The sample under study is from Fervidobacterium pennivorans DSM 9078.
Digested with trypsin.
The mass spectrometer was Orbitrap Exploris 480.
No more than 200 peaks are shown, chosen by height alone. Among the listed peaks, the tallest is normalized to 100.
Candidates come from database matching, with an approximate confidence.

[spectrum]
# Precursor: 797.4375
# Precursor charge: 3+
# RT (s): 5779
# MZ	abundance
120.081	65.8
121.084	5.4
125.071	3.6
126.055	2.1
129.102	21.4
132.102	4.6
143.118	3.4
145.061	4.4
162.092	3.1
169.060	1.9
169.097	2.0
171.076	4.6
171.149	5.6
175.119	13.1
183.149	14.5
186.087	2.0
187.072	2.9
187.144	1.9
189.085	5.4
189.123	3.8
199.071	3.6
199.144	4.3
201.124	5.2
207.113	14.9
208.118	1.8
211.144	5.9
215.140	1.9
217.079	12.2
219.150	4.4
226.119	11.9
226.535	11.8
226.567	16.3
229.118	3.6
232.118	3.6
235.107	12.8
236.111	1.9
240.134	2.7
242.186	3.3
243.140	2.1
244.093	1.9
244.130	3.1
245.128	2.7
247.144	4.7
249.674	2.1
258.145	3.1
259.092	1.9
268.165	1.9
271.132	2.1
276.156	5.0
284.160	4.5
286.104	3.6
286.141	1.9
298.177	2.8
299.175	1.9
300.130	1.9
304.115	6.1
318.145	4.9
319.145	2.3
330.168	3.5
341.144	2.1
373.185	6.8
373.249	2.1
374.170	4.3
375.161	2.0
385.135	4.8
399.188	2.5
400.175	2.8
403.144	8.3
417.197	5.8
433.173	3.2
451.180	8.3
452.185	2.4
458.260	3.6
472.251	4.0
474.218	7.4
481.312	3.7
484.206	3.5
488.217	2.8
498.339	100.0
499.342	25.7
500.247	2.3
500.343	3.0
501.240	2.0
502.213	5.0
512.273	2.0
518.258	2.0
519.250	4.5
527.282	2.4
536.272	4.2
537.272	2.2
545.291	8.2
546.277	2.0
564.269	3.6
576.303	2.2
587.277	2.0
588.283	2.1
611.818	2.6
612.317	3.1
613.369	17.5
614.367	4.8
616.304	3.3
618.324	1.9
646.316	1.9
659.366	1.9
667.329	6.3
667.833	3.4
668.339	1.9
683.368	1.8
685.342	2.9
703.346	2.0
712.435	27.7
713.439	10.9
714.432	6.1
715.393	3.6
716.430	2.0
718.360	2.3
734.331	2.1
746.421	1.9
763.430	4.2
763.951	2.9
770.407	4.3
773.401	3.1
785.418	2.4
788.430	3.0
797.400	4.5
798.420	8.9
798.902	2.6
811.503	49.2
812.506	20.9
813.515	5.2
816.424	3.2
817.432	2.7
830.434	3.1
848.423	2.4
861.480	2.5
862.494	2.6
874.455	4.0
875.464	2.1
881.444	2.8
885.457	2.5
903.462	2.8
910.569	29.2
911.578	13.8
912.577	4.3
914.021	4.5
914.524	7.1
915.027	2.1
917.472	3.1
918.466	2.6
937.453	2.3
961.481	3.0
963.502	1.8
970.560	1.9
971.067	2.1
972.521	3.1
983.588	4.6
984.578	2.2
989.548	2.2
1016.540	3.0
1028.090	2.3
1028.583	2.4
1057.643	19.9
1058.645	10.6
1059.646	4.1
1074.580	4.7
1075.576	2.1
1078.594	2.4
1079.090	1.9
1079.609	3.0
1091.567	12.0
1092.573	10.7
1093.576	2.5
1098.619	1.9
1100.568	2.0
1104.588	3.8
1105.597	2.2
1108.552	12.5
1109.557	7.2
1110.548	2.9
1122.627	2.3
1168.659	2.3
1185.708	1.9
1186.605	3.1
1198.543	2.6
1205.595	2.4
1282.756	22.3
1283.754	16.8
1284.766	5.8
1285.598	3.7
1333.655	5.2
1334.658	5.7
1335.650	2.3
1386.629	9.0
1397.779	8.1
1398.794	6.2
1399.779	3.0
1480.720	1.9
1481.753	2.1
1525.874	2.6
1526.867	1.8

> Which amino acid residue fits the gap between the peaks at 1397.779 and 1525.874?
Gap of 128.095 observed, consistent with residue mass 128.095 for lysine (K).

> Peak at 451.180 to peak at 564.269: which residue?
Taking the difference yields 113.089, in agreement with leucine or isoleucine (L/I), residue mass 113.084.

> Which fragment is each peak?
y1 175.12
y4 498.34
y4++ 249.67
y5 613.37
y6 712.44
y7 811.50
y8 910.57
y9 1057.64
y10 1185.71
y11 1282.76
y12 1397.78
y13 1525.87
y13++ 763.43
y16++ 914.02
y17++ 970.56
y18++ 1028.09
y19++ 1078.59
b2 235.11
b4 451.18
b5 564.27
b10 1108.55
b11 1205.60
b12 1333.66
b12++ 667.33
b13 1480.72
y4-NH3 481.31
y5-H2O++ 298.18
y10-NH3 1168.66
b3-H2O 318.15
b4-H2O 433.17
b7-H2O 734.33
a2 207.11
a5 536.27
int ST-H2O 171.08
int VV-CO 171.15
int PL-CO 183.15
int TL-CO 187.14
int ST 189.09
int VV 199.14
int LS 201.12
int PL 211.14
int TL 215.14
int FV-CO 219.15
int PQ 226.12
int N(+0.98)L 229.12
int LK 242.19
int KD 244.13
int FV 247.14
int STN(+0.98)-H2O 286.10
int STN(+0.98) 304.12
int TN(+0.98)L 330.17
int DPQ 341.14
int PQF 373.19
int STN(+0.98)L 417.20
int TLKD 458.26
int DPQF 488.22
imm F 120.08
imm F 13C 121.08
a2 13C 208.12
b2 13C 236.11
b4 13C 452.19
y4 13C 499.34
y4 13C2 500.34
a5 13C 537.27
y5 13C 614.37
b12++ 13C 667.83
b12++ 13C2 668.34
y6 13C 713.44
y7 13C 812.51
y7 13C2 813.52
y8 13C 911.58
y8 13C2 912.58
y16++ 13C 914.52
y16++ 13C2 915.03
y17++ 13C 971.07
y18++ 13C 1028.58
y9 13C 1058.65
y9 13C2 1059.65
y19++ 13C 1079.09
b10 13C 1109.56
y11 13C 1283.75
y11 13C2 1284.77
b12 13C 1334.66
b12 13C2 1335.65
y12 13C 1398.79
y13 13C 1526.87

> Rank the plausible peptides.
FSTN(+0.98)LSTLKDPQFVVVDPLLR, probability 99%

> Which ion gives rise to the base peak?
m/z 498.339 represents y4, namely the last 4 residues (PLLR), charge 1+.

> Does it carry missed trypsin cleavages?
1 left uncut: after K9.